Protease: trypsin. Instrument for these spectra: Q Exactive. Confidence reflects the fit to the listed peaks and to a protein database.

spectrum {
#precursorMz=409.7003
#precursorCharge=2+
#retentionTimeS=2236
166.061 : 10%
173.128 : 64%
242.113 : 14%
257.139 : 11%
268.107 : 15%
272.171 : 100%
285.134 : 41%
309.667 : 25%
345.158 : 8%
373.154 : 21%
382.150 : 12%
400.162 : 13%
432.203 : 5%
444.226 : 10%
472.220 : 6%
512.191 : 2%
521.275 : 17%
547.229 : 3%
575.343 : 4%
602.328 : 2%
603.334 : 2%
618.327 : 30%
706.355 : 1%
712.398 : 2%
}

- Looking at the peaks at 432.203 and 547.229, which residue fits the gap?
  Subtraction gives 115.026, which matches the residue mass of aspartate (D) (115.027).

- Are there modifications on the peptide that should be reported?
  None.

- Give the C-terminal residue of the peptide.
  Arginine, R.

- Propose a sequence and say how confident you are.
  MSRGDPR (confidence 90%)

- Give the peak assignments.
  y2 (272.17), b4 (432.20), y4 (444.23), b5 (547.23)

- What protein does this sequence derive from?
  Serrate RNA effector molecule homolog isoform X1 (LOC106567872, A0A1S3LRH5), residues 913 to 919 (shared; other genes: 1).

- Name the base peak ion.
  At m/z 272.171: y2, corresponding to the last 2 residues (PR), charge 1+.

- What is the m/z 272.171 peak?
  At m/z 272.171 the ion is y2, which denotes the last 2 residues (PR), charge 1+.

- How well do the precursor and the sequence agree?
  The calculated m/z equals 409.7005; accordingly, the error equals -0.5 ppm.